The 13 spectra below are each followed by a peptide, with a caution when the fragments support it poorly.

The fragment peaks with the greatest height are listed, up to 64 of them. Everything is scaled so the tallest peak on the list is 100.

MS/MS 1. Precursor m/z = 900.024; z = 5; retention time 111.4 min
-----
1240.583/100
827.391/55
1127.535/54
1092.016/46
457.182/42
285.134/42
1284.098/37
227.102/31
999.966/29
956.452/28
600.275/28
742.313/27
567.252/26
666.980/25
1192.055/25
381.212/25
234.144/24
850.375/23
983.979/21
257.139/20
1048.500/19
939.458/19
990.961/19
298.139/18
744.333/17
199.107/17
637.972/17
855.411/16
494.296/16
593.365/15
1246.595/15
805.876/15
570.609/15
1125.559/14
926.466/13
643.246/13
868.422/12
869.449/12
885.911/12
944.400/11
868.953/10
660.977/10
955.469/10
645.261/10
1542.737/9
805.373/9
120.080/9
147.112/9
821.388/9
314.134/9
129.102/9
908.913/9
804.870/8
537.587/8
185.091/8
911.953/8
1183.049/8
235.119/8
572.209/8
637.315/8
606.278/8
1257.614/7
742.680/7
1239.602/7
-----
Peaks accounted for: 147.112 -> y(1); 234.144 -> y(2); 381.212 -> y(3); 494.296 -> y(4); 593.365 -> y(5); 868.422 -> y(7); 939.458 -> y(8); 1125.559 -> y(10); 1240.583 -> y(11); 868.953 -> y(15)(2+); 926.466 -> y(16)(2+); 983.979 -> y(17)(2+); 1048.500 -> y(18)(2+); 1092.016 -> y(19)(2+); 1127.535 -> y(20)(2+); 1192.055 -> y(21)(2+); 827.391 -> y(22)(3+); 1284.098 -> y(23)(2+); 285.134 -> b(2); 645.261 -> b(6); 744.333 -> b(7); 908.913 -> b(15)(2+); 606.278 -> b(15)(3+); 129.102 -> y(1)-H2O; 1183.049 -> y(21)-H2O(2+); 850.375 -> b(14)-H2O(2+); 956.452 -> b(16)-H2O(2+); 999.966 -> b(17)-H2O(2+); 257.139 -> a(2); 185.091 -> internal SP; 199.107 -> internal PE-CO; 227.102 -> internal PE; 235.119 -> internal HP; 298.139 -> internal PEA; 314.134 -> internal SPE; 120.080 -> imm(F); 869.449 -> y(15)(2+) iso1
Assignment: HFSSDAVP[Oxidation]HPRFYC[Carbamidomethyl]VLSPEASEDDLNRLDSVAC[Carbamidomethyl]DVLFSK
How sure: 25%
Other candidates: HFSSDAVPHP[Oxidation]RFYC[Carbamidomethyl]VLSPEASEDDLNRLDSVAC[Carbamidomethyl]DVLFSK 25%; HFSSDAVPH[Oxidation]PRFYC[Carbamidomethyl]VLSPEASEDDLNRLDSVAC[Carbamidomethyl]DVLFSK 15%
Positional isomers that this scan does not fully resolve.

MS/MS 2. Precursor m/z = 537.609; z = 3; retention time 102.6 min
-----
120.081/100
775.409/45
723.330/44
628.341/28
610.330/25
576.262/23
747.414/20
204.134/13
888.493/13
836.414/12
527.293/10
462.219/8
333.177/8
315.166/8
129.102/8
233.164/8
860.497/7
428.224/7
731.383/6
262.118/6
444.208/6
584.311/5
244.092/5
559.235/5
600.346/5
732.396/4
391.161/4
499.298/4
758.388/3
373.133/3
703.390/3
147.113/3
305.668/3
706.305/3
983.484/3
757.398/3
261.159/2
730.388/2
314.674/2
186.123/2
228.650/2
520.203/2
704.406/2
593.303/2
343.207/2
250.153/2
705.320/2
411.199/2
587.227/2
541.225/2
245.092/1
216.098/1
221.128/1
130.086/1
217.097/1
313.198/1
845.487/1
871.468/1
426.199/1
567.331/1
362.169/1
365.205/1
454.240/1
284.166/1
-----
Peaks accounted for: 147.113 -> y(1); 204.134 -> y(2); 333.177 -> y(3); 462.219 -> y(4); 576.262 -> y(5); 723.330 -> y(6); 362.169 -> y(6)(2+); 836.414 -> y(7); 983.484 -> y(8); 313.198 -> b(2); 428.224 -> b(3); 527.293 -> b(4); 628.341 -> b(5); 314.674 -> b(5)(2+); 775.409 -> b(6); 888.493 -> b(7); 130.086 -> y(1)-NH3; 186.123 -> y(2)-H2O; 315.166 -> y(3)-H2O; 444.208 -> y(4)-H2O; 559.235 -> y(5)-NH3; 705.320 -> y(6)-H2O; 706.305 -> y(6)-NH3; 411.199 -> b(3)-NH3; 610.330 -> b(5)-H2O; 305.668 -> b(5)-H2O(2+); 757.398 -> b(6)-H2O; 758.388 -> b(6)-NH3; 871.468 -> b(7)-NH3; 129.102 -> a(1); 499.298 -> a(4); 600.346 -> a(5); 747.414 -> a(6); 860.497 -> a(7); 216.098 -> internal NE-CO; 233.164 -> internal FL-CO; 244.092 -> internal NE; 261.159 -> internal FL; 262.118 -> internal FN; 373.133 -> internal NEE; 391.161 -> internal FNE; 520.203 -> internal FNEE; 120.081 -> imm(F)
Assignment: [Carbamyl]-IRDVTFLFNEEGK
How sure: 85%
Molecular formula: C72H111N19O23
Theoretical neutral mass: 1609.8100 Da
Cleavages seen: 11 of 12
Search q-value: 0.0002

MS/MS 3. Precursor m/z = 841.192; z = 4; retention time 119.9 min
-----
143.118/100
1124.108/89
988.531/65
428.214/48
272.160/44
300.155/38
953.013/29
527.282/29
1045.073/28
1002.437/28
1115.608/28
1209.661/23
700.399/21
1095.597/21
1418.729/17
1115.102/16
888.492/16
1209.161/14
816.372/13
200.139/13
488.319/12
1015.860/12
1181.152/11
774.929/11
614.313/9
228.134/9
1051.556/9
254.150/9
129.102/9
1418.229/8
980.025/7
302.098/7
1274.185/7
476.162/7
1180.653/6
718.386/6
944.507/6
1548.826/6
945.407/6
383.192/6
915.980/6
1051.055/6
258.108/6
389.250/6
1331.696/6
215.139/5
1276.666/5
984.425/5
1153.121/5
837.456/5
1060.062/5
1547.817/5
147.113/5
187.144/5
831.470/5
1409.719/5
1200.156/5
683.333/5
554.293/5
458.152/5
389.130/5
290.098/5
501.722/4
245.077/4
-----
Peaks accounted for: 147.113 -> y(1); 389.250 -> y(3); 488.319 -> y(4); 700.399 -> y(6); 837.456 -> y(7); 718.386 -> y(12)(2+); 774.929 -> y(13)(2+); 831.470 -> y(14)(2+); 888.492 -> y(15)(2+); 953.013 -> y(16)(2+); 988.531 -> y(17)(2+); 1045.073 -> y(18)(2+); 1095.597 -> y(19)(2+); 1124.108 -> y(20)(2+); 1180.653 -> y(21)(2+); 1209.161 -> y(22)(2+); 1418.229 -> y(26)(2+); 300.155 -> b(2); 428.214 -> b(3); 527.282 -> b(4); 614.313 -> b(5); 816.372 -> b(7); 945.407 -> b(8); 1002.437 -> b(9); 129.102 -> y(1)-H2O; 1418.729 -> y(12)-NH3; 944.507 -> y(16)-NH3(2+); 980.025 -> y(17)-NH3(2+); 1115.102 -> y(20)-H2O(2+); 1200.156 -> y(22)-H2O(2+); 1409.719 -> y(26)-NH3(2+); 683.333 -> b(6)-H2O; 984.425 -> b(9)-H2O; 143.118 -> a(1); 272.160 -> a(2); 187.144 -> internal TL-CO; 200.139 -> internal QV-CO; 215.139 -> internal TL; 228.134 -> internal QV; 245.077 -> internal DE; 258.108 -> internal EQ; 290.098 -> internal SSD; 302.098 -> internal DEG; 389.130 -> internal SDEG; 554.293 -> internal PDVNK; 1115.608 -> y(20)-H2O(2+) iso1; 1181.152 -> y(21)(2+) iso1; 1209.661 -> y(22)(2+) iso1
Assignment: [Carbamidomethyl]-LEQVSSDEGIGTLAENLLEALREHPDVNKK
How sure: 40%

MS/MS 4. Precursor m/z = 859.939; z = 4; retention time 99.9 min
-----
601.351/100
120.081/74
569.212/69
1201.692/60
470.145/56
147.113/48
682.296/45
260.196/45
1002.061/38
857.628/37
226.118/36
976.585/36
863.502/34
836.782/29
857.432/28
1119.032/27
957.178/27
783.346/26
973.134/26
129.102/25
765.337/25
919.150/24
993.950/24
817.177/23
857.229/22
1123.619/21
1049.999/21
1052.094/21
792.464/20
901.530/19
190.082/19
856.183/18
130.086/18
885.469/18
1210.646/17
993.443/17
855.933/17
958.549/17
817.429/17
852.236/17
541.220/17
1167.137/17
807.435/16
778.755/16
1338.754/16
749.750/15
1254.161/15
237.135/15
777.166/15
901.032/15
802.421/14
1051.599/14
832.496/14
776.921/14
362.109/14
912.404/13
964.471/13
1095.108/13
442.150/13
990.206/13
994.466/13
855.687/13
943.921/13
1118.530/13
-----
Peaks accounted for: 147.113 -> y(1); 260.196 -> y(2); 792.464 -> y(7); 863.502 -> y(8); 976.585 -> y(9); 1201.692 -> y(11); 601.351 -> y(11)(2+); 1338.754 -> y(12); 832.496 -> y(15)(2+); 901.032 -> y(16)(2+); 958.549 -> y(17)(2+); 1002.061 -> y(18)(2+); 1051.599 -> y(19)(2+); 1095.108 -> y(20)(2+); 1123.619 -> y(21)(2+); 1167.137 -> y(22)(2+); 1210.646 -> y(23)(2+); 807.435 -> y(23)(3+); 1254.161 -> y(24)(2+); 885.469 -> y(25)(3+); 919.150 -> y(26)(3+); 470.145 -> b(3); 569.212 -> b(4); 682.296 -> b(5); 783.346 -> b(6); 943.921 -> b(17)(2+); 993.443 -> b(18)(2+); 1049.999 -> b(19)(2+); 1118.530 -> b(20)(2+); 973.134 -> b(27)(3+); 129.102 -> y(1)-H2O; 130.086 -> y(1)-NH3; 765.337 -> b(6)-H2O; 912.404 -> b(7)-H2O; 442.150 -> a(3); 541.220 -> a(4); 855.687 -> precursor-NH3(4+); 226.118 -> internal PQ; 120.081 -> imm(F); 855.933 -> precursor-NH3(4+) iso1; 856.183 -> precursor-NH3(4+) iso2; 901.530 -> y(16)(2+) iso1; 993.950 -> b(18)(2+) iso1; 1052.094 -> y(19)(2+) iso1; 1119.032 -> b(20)(2+) iso1
Assignment: DC[Carbamidomethyl]H[Carbamidomethyl]VLTFSSSGSVSDHLVLHPQLATGNFIIK
How sure: 40%
Other candidates: [Carbamidomethyl]-DC[Carbamidomethyl]HVLTFSSSGSVSDHLVLHPQLATGNFIIK 25%; D[Carbamidomethyl]C[Carbamidomethyl]HVLTFSSSGSVSDHLVLHPQLATGNFIIK 5%
Positional isomers that this scan does not fully resolve.

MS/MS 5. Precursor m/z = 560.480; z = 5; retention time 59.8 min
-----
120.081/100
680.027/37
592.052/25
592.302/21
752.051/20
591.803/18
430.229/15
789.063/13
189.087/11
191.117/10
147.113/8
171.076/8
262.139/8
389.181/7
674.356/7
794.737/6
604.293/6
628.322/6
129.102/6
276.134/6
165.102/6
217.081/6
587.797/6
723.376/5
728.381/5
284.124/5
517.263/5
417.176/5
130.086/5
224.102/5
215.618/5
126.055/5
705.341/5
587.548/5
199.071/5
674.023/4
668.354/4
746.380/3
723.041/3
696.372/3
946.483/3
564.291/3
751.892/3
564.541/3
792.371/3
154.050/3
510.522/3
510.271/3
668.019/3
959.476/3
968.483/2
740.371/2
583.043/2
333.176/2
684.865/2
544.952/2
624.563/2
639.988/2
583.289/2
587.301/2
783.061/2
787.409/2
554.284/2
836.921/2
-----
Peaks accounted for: none made
Assignment: unassigned

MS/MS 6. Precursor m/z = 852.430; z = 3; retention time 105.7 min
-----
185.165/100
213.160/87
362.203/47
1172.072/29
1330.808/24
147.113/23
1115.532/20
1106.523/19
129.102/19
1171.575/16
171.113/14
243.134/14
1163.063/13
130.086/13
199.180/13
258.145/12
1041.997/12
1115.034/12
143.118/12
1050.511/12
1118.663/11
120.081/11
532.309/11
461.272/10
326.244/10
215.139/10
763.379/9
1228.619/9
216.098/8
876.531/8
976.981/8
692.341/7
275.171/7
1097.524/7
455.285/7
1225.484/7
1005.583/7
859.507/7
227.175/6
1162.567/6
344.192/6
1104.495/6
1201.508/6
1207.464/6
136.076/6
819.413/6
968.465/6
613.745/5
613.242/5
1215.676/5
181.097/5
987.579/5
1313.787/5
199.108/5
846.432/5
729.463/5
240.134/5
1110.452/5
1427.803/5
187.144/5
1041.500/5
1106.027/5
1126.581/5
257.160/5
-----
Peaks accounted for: 147.113 -> y(1); 275.171 -> y(2); 362.203 -> y(3); 461.272 -> y(4); 532.309 -> y(5); 692.341 -> y(6); 763.379 -> y(7); 1115.532 -> y(19)(2+); 1172.072 -> y(20)(2+); 1228.619 -> y(21)(2+); 213.160 -> b(2); 326.244 -> b(3); 455.285 -> b(4); 1313.787 -> b(11); 129.102 -> y(1)-H2O; 130.086 -> y(1)-NH3; 257.160 -> y(2)-H2O; 258.145 -> y(2)-NH3; 344.192 -> y(3)-H2O; 1110.452 -> y(10)-H2O; 1225.484 -> y(11)-NH3; 613.242 -> y(11)-NH3(2+); 968.465 -> y(17)-H2O(2+); 1041.997 -> y(18)-H2O(2+); 1106.523 -> y(19)-H2O(2+); 1163.063 -> y(20)-H2O(2+); 185.165 -> a(2); 846.432 -> precursor-H2O(3+); 143.118 -> internal AV-CO; 171.113 -> internal AV; 199.180 -> internal LI-CO; 215.139 -> internal IE-CO; 216.098 -> internal SQ; 227.175 -> internal LI; 243.134 -> internal IE; 120.081 -> imm(F); 613.745 -> y(11)-NH3(2+) iso1
Assignment: VLIEFSLLRLENPDEAC[Carbamidomethyl]AVSQK with an aluminium ion in place of three protons (+23.958 Da) (unlocalised)
How sure: 90%

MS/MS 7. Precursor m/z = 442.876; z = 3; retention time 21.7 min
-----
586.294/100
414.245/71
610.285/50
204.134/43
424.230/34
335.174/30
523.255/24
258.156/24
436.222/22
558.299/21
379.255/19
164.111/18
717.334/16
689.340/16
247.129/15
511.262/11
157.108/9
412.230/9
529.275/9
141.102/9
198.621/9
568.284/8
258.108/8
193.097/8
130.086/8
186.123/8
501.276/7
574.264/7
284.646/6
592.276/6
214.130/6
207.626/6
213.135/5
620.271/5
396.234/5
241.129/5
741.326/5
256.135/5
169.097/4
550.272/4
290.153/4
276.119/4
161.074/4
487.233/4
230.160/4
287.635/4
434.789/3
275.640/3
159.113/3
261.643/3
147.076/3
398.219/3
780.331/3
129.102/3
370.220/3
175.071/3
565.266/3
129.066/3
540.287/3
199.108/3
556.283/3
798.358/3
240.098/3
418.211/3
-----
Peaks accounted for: 335.174 -> y(2); 436.222 -> y(3); 523.255 -> y(4); 610.285 -> y(5); 741.326 -> y(6); 258.156 -> b(2); 529.275 -> b(5); 586.294 -> b(6); 717.334 -> b(7); 129.102 -> y(1)-H2O; 130.086 -> y(1)-NH3; 418.211 -> y(3)-H2O; 592.276 -> y(5)-H2O; 780.331 -> y(7)-H2O; 241.129 -> b(2)-NH3; 424.230 -> b(4)-H2O; 511.262 -> b(5)-H2O; 256.135 -> b(5)-H2O(2+); 568.284 -> b(6)-H2O; 284.646 -> b(6)-H2O(2+); 230.160 -> a(2); 501.276 -> a(5); 558.299 -> a(6); 689.340 -> a(7); 147.076 -> internal SS-CO; 175.071 -> internal SS; 199.108 -> internal TP; 258.108 -> internal SST-H2O; 276.119 -> internal SST
Assignment: RTPSSGMSSTM[Carbamidomethyl]K
How sure: 60%
Other candidates: RTPSSGMSSTMK[Carbamidomethyl] 15%
Positional isomers that this scan does not fully resolve.

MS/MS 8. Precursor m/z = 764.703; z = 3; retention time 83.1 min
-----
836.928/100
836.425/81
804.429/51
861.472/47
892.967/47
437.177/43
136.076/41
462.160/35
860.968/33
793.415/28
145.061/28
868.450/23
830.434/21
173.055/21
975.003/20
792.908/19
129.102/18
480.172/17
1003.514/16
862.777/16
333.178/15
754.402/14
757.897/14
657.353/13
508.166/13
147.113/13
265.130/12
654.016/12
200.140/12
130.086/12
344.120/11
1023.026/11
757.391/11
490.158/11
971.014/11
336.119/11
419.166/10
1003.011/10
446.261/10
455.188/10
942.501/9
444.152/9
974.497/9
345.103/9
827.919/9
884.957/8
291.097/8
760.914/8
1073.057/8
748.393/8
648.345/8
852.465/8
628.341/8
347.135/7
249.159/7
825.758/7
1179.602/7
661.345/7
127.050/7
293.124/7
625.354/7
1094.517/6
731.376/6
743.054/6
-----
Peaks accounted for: 147.113 -> y(1); 333.178 -> y(3); 446.261 -> y(4); 661.345 -> y(6); 657.353 -> y(11)(2+); 757.391 -> y(13)(2+); 792.908 -> y(14)(2+); 836.425 -> y(15)(2+); 892.967 -> y(16)(2+); 974.497 -> y(17)(2+); 1003.011 -> y(18)(2+); 173.055 -> b(2); 345.103 -> b(4); 508.166 -> b(5); 129.102 -> y(1)-H2O; 130.086 -> y(1)-NH3; 625.354 -> y(11)-CH4SO(2+); 648.345 -> y(11)-H2O(2+); 748.393 -> y(13)-H2O(2+); 760.914 -> y(14)-CH4SO(2+); 804.429 -> y(15)-CH4SO(2+); 827.919 -> y(15)-NH3(2+); 860.968 -> y(16)-CH4SO(2+); 942.501 -> y(17)-CH4SO(2+); 971.014 -> y(18)-CH4SO(2+); 490.158 -> b(5)-H2O; 145.061 -> a(2); 480.172 -> a(5); 336.119 -> internal N[Deamidated]GY; 136.076 -> imm(Y); 757.897 -> y(13)(2+) iso1; 793.415 -> y(14)(2+) iso1; 836.928 -> y(15)(2+) iso1; 861.472 -> y(16)-CH4SO(2+) iso1; 975.003 -> y(17)(2+) iso1; 1003.514 -> y(18)(2+) iso1
Assignment: DGN[Deamidated]GYISAAELRHVM[Oxidation]TNLGEK
How sure: 90%
Molecular formula: C96H154N28O35S
Theoretical neutral mass: 2291.0852 Da
Cleavages seen: 12 of 20

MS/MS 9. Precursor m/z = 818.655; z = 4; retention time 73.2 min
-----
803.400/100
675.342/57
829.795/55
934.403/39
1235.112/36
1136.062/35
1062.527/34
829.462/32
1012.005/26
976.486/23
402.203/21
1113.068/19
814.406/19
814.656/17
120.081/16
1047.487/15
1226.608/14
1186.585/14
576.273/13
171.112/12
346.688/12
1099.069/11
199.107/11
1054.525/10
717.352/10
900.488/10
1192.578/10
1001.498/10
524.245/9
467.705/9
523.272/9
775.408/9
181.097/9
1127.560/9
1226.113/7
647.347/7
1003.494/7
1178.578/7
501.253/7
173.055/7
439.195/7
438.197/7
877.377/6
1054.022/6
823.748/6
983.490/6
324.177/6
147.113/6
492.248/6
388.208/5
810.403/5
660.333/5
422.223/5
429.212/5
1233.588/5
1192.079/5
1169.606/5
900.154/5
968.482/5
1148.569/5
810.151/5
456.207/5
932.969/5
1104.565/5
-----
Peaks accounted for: 147.113 -> y(1); 422.223 -> y(4); 523.272 -> y(5); 660.333 -> y(6); 717.352 -> y(7); 877.377 -> y(8); 439.195 -> y(8)(2+); 934.403 -> y(9); 467.705 -> y(9)(2+); 1047.487 -> y(10); 524.245 -> y(10)(2+); 1233.588 -> y(12); 932.969 -> y(17)(2+); 976.486 -> y(18)(2+); 1012.005 -> y(19)(2+); 1062.527 -> y(20)(2+); 1136.062 -> y(21)(2+); 1186.585 -> y(22)(2+); 1235.112 -> y(23)(2+); 823.748 -> y(23)(3+); 576.273 -> b(5); 675.342 -> b(6); 803.400 -> b(7); 402.203 -> b(7)(2+); 1001.498 -> b(9); 501.253 -> b(9)(2+); 1148.569 -> b(10); 1113.068 -> b(20)(2+); 1169.606 -> b(21)(2+); 1003.494 -> y(19)-NH3(2+); 1054.022 -> y(20)-NH3(2+); 1226.113 -> y(23)-H2O(2+); 1226.608 -> y(23)-NH3(2+); 983.490 -> b(9)-H2O; 492.248 -> b(9)-H2O(2+); 1054.525 -> b(19)-H2O(2+); 647.347 -> a(6); 775.408 -> a(7); 814.406 -> precursor-NH3(4+); 171.112 -> internal LG; 181.097 -> internal PT-H2O; 199.107 -> internal PT; 120.081 -> imm(F); 814.656 -> precursor-NH3(4+) iso1
Assignment: [Carbamidomethyl]-SSRTSVQPTFTASQYRALSVLGC[Carbamidomethyl]GHTSSTK
How sure: 60%

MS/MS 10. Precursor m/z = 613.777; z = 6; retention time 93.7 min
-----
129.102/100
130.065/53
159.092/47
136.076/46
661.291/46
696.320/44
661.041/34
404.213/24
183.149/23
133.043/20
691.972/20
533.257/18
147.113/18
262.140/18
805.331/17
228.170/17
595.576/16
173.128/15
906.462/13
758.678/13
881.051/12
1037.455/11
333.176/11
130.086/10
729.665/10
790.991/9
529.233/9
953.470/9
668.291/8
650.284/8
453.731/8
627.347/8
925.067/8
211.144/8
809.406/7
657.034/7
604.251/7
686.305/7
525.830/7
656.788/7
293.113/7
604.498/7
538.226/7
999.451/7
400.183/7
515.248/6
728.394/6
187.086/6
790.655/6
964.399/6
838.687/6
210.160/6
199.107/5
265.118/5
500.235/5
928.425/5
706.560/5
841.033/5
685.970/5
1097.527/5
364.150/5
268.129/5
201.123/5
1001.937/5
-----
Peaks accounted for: 147.113 -> y(1); 262.140 -> y(2); 333.176 -> y(3); 404.213 -> y(4); 533.257 -> y(5); 696.320 -> y(6); 809.406 -> y(7); 906.462 -> y(8); 453.731 -> y(8)(2+); 1001.937 -> y(16)(2+); 668.291 -> y(16)(3+); 1037.455 -> y(17)(2+); 691.972 -> y(17)(3+); 729.665 -> y(18)(3+); 758.678 -> y(19)(3+); 841.033 -> y(21)(3+); 228.170 -> b(2); 627.347 -> b(6); 728.394 -> b(7); 881.051 -> b(23)(3+); 129.102 -> y(1)-H2O; 130.086 -> y(1)-NH3; 515.248 -> y(5)-H2O; 210.160 -> b(2)-H2O; 211.144 -> b(2)-NH3; 953.470 -> b(10)-H2O; 173.128 -> internal SL-CO; 199.107 -> internal PT; 201.123 -> internal SL; 265.118 -> internal EY-CO; 293.113 -> internal EY; 364.150 -> internal AEY; 400.183 -> internal PTSN; 133.043 -> imm(C(cam)); 136.076 -> imm(Y); 159.092 -> imm(W)
Assignment: KVPTSNTEGGWSC[Carbamidomethyl]SLAEYIRHNDMPIYEAADK with a calcium ion in place of two protons (+37.947 Da); the site is not settled
How sure: 90%

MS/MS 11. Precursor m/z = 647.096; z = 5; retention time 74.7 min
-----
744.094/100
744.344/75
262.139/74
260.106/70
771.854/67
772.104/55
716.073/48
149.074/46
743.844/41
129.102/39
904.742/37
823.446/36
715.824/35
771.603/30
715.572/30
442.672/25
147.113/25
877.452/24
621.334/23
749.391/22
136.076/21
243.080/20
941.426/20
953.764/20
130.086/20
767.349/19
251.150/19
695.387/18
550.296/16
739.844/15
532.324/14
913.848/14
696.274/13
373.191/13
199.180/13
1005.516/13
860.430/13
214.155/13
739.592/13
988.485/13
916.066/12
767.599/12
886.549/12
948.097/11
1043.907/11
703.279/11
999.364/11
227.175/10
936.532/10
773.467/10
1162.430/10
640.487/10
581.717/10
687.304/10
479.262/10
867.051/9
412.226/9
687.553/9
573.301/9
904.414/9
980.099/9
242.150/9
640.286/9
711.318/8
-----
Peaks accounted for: 147.113 -> y(1); 262.139 -> y(2); 442.672 -> y(8)(2+); 999.364 -> y(9); 1162.430 -> y(10); 581.717 -> y(10)(2+); 703.279 -> y(12)(2+); 913.848 -> y(15)(2+); 1043.907 -> y(17)(2+); 696.274 -> y(17)(3+); 916.066 -> y(22)(3+); 953.764 -> y(23)(3+); 260.106 -> b(2); 373.191 -> b(3); 904.414 -> b(21)(3+); 129.102 -> y(1)-H2O; 130.086 -> y(1)-NH3; 243.080 -> b(2)-NH3; 136.076 -> imm(Y)
Assignment: MQILVERFKPYC[Carbamidomethyl]NFDKYDED[Dehydrated]HSGDDK
How sure: 10%
Other candidates: MQILVERFKPYC[Carbamidomethyl]NFDKYDEDHSGD[Dehydrated]DK 10%; MQILVERFKPYC[Carbamidomethyl]NFDKYDEDHS[Dehydrated]GDDK 10%; MQILVERFKPYC[Carbamidomethyl]NFDKYDE[Dehydrated]DHSGDDK 5%
Positional isomers that this scan does not fully resolve.

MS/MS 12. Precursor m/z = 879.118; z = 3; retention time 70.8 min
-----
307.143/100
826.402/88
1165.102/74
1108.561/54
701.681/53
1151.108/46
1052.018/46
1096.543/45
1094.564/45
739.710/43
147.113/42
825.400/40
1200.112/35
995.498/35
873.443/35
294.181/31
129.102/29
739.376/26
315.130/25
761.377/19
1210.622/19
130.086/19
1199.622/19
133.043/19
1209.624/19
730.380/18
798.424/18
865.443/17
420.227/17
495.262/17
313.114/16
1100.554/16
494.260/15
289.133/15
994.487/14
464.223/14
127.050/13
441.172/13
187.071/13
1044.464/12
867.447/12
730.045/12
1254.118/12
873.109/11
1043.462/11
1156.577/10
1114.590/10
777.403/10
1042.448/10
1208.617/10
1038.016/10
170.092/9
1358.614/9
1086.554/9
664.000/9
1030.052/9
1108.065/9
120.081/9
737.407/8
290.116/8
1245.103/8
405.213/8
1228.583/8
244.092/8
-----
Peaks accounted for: 147.113 -> y(1); 307.143 -> y(2); 420.227 -> y(3); 1114.590 -> y(9); 187.071 -> b(2); 464.223 -> b(7)(2+); 1228.583 -> b(10); 761.377 -> b(12)(2+); 1052.018 -> b(17)(2+); 1108.561 -> b(18)(2+); 1165.102 -> b(19)(2+); 129.102 -> y(1)-H2O; 130.086 -> y(1)-NH3; 289.133 -> y(2)-H2O; 290.116 -> y(2)-NH3; 873.109 -> precursor-H2O(3+); 873.443 -> precursor-NH3(3+); 133.043 -> imm(C(cam))
Assignment: ADRVYH[Carbamidomethyl]QLMGHRPQLENLLC[Carbamidomethyl]K
How sure: 50%
Other candidates: AD[Carbamidomethyl]RVYHQLMGHRPQLENLLC[Carbamidomethyl]K 5%
Positional isomers that this scan does not fully resolve.

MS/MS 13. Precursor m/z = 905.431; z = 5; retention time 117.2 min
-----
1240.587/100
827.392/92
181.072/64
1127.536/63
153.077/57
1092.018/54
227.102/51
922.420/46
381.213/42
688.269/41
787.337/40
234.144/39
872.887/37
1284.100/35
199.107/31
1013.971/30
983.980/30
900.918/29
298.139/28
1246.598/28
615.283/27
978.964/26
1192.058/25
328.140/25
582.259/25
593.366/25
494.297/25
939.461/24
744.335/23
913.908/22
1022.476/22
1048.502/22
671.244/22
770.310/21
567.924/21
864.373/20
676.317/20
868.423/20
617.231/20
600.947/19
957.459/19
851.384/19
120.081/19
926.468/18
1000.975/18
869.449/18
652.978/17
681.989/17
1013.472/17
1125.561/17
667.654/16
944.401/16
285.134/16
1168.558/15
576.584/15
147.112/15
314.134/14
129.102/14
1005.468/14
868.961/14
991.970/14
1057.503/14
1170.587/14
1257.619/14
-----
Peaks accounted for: 147.112 -> y(1); 234.144 -> y(2); 381.213 -> y(3); 494.297 -> y(4); 593.366 -> y(5); 868.423 -> y(7); 939.461 -> y(8); 1125.561 -> y(10); 1240.587 -> y(11); 868.961 -> y(15)(2+); 926.468 -> y(16)(2+); 983.980 -> y(17)(2+); 1048.502 -> y(18)(2+); 1092.018 -> y(19)(2+); 1127.536 -> y(20)(2+); 1192.058 -> y(21)(2+); 827.392 -> y(22)(3+); 1284.100 -> y(23)(2+); 181.072 -> b(1); 328.140 -> b(2); 617.231 -> b(5); 688.269 -> b(6); 787.337 -> b(7); 872.887 -> b(14)(2+); 582.259 -> b(14)(3+); 922.420 -> b(15)(2+); 615.283 -> b(15)(3+); 978.964 -> b(16)(2+); 652.978 -> b(16)(3+); 1022.476 -> b(17)(2+); 681.989 -> b(17)(3+); 129.102 -> y(1)-H2O; 864.373 -> b(14)-NH3(2+); 913.908 -> b(15)-NH3(2+); 1013.472 -> b(17)-H2O(2+); 1013.971 -> b(17)-NH3(2+); 153.077 -> a(1); 199.107 -> internal PE-CO; 227.102 -> internal PE; 298.139 -> internal PEA; 314.134 -> internal SPE; 120.081 -> imm(F)
Assignment: [Carbamyl]-HFSSDAVPHPRFYC[Carbamidomethyl]VLSPEASEDDLNRLDSVAC[Carbamidomethyl]DVLFSK
How sure: 70%

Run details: Cleaved with trypsin. Mass spectrometer: Orbitrap Exploris 480. Fragmentation method: HCD.